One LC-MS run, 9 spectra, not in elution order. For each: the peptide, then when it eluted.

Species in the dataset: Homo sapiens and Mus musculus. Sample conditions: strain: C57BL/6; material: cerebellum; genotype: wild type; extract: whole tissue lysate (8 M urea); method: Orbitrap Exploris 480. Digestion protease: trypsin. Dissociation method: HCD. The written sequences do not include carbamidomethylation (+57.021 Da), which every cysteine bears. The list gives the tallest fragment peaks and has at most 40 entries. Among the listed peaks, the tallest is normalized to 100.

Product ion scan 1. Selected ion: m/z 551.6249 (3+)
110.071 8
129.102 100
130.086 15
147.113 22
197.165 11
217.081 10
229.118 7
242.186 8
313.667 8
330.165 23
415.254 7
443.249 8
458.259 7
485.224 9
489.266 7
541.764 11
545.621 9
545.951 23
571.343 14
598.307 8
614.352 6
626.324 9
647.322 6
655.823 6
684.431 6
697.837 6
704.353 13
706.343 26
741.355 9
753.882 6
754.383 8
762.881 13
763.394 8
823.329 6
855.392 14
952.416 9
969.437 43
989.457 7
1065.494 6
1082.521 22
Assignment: KLTDIINNDHENVK (0.99)
Ions assigned:
110.071,imm H
129.102,y1-H2O+
130.086,y1-NH3+
147.113,y1+
217.081,internal TD
229.118,internal DI
242.186,b2+
313.667,y5++
330.165,internal LTD
443.249,internal LTDI
458.259,b4+
485.224,y8++
489.266,y4+
541.764,y9++
545.621,p-H2O+++
545.951,p-NH3+++
571.343,b5+
598.307,y10++
626.324,y5+
647.322,b11++
655.823,y11++
684.431,b6+
697.837,y12-NH3++
704.353,b12++
706.343,y12++
741.355,y6+
753.882,b13++
754.383,y13-NH3++
762.881,y13++
855.392,y7+
952.416,y8-NH3+
969.437,y8+
1065.494,y9-NH3+
1082.521,y9+
Retention time: 29.6 min

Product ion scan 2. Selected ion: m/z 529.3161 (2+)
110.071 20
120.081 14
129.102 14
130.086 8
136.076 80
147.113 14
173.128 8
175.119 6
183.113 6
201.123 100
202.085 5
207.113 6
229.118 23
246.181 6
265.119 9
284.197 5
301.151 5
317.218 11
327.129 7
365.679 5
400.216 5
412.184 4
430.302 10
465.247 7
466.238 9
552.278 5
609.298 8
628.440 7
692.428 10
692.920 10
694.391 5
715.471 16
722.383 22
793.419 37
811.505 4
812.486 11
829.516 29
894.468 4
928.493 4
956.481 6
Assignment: DLNSVVIAVK (0.99)
Ions assigned:
129.102,y1-H2O+
130.086,y1-NH3+
147.113,y1+
201.123,a2+
229.118,b2+
246.181,y2+
284.197,internal VIA
301.151,internal NSV
317.218,y3+
400.216,internal NSVV
412.184,b4-H2O+
430.302,y4+
628.440,y6+
715.471,y7+
811.505,y8-H2O+
812.486,y8-NH3+
829.516,y8+
Retention time: 48.1 min

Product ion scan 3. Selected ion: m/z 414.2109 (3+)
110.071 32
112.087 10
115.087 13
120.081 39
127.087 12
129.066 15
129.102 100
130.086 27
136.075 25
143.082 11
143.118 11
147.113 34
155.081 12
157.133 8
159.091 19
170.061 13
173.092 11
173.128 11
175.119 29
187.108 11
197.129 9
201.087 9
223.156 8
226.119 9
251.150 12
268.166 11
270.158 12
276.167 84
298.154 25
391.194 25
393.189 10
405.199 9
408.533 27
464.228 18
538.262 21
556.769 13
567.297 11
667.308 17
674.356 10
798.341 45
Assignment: KWKMEFDTR (0.99)
Ions assigned:
112.087,imm R-NH3
120.081,imm F
159.091,imm W
175.119,y1+
276.167,y2+
298.154,b2-NH3+
391.194,y3+
408.533,p-NH3+++
538.262,y4+
556.769,y8++
667.308,y5+
798.341,y6+
Retention time: 30.0 min

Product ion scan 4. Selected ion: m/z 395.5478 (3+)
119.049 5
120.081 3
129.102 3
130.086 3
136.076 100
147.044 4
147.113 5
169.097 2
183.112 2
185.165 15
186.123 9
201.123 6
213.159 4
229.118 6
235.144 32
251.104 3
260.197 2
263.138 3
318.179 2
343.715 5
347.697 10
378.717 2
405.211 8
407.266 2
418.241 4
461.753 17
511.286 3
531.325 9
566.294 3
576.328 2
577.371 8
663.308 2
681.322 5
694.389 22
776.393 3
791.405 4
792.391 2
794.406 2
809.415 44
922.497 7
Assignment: YVLDYLRDK (0.99)
Ions assigned:
129.102,y1-H2O+
130.086,y1-NH3+
136.076,imm Y
147.113,y1+
185.165,internal VL-CO
201.123,internal LD-CO
213.159,internal VL
229.118,internal LD
235.144,a2+
263.138,b2+
347.697,y5++
405.211,y6++
418.241,y3+
461.753,y7++
511.286,y8++
531.325,y4+
694.389,y5+
791.405,y6-H2O+
792.391,y6-NH3+
809.415,y6+
922.497,y7+
Retention time: 43.3 min

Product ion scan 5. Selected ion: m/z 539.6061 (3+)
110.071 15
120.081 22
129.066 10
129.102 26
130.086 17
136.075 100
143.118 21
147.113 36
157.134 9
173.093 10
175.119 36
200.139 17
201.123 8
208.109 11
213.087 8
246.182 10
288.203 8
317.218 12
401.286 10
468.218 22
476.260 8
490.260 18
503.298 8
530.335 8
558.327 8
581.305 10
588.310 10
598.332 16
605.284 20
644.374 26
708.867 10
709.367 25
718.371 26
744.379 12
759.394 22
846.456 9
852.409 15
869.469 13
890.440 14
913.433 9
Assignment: EAERLQMDNELLR (0.99)
Ions assigned:
173.093,a2+
175.119,y1+
288.203,y2+
401.286,y3+
468.218,b4-H2O+
530.335,y4+
581.305,b5-H2O+
644.374,y5+
708.867,y11++
709.367,b6-H2O+
744.379,y12++
759.394,y6+
890.440,y7+
Retention time: 40.5 min

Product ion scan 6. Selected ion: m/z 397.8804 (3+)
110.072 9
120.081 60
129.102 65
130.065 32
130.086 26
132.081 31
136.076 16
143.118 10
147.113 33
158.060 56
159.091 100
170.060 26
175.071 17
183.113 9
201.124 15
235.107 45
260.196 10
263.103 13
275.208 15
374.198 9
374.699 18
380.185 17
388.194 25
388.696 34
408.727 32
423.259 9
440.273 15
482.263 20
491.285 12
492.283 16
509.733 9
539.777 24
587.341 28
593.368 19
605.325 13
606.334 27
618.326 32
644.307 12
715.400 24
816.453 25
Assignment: LDFTQFHRK (0.99)
Ions assigned:
110.072,imm H
120.081,imm F
129.102,y1-H2O+
130.086,y1-NH3+
147.113,y1+
201.124,a2+
408.727,y6++
440.273,y3+
482.263,y7++
539.777,y8++
587.341,y4+
715.400,y5+
816.453,y6+
Retention time: 28.8 min

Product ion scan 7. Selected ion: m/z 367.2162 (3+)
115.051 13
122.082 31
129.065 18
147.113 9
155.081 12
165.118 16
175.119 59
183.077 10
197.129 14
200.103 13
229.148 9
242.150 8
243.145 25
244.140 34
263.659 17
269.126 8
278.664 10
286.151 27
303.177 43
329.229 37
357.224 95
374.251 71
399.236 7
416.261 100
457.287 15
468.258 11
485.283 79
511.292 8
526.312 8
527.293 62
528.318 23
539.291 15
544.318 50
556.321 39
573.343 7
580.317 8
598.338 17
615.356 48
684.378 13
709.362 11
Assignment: RSLQAQLQR (0.99)
Ions assigned:
175.119,y1+
200.103,internal QA
242.150,internal LQ
243.145,b4++
244.140,b2+
278.664,b5++
286.151,y2-NH3+
303.177,y2+
329.229,a3+
357.224,b3+
399.236,b7++
416.261,y3+
457.287,a4+
468.258,b4-NH3+
485.283,b4+
526.312,y4-H2O+
527.293,y4-NH3+
539.291,b5-NH3+
544.318,y4+
556.321,b5+
615.356,y5+
684.378,b6+
Retention time: 19.5 min

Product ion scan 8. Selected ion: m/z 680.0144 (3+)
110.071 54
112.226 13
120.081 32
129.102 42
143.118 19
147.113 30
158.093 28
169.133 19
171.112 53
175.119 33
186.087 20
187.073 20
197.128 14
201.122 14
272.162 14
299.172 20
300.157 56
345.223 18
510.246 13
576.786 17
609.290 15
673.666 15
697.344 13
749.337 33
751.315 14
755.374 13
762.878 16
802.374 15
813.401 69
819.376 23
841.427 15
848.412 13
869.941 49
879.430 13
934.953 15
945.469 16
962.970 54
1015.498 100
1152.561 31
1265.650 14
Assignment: LGELTMQLHPVSDSSPAGAK (0.99)
Ions assigned:
110.071,imm H
129.102,y1-H2O+
143.118,a2+
147.113,y1+
169.133,internal PV-CO
171.112,b2+
187.073,internal GE
197.128,internal PV
201.122,y2-NH3+
272.162,a3+
300.157,b3+
510.246,internal MQLH
576.786,y12++
697.344,y14++
755.374,b7-H2O+
762.878,y15++
802.374,y9-NH3+
813.401,y16++
819.376,y9+
869.941,y17++
962.970,y19++
1015.498,y11+
1152.561,y12+
1265.650,y13+
Retention time: 44.7 min

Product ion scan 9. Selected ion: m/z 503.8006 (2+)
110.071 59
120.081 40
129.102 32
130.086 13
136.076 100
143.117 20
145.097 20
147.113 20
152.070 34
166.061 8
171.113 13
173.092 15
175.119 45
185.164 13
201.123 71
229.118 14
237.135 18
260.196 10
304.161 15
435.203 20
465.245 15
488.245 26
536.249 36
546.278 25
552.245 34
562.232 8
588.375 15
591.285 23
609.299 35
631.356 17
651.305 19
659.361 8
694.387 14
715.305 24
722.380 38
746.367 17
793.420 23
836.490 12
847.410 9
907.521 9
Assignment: VATFTINIK (0.99)
Ions assigned:
120.081,imm F
129.102,y1-H2O+
130.086,y1-NH3+
143.117,a2+
147.113,y1+
171.113,b2+
260.196,y2+
588.375,y5+
836.490,y7+
907.521,y8+
Retention time: 48.1 min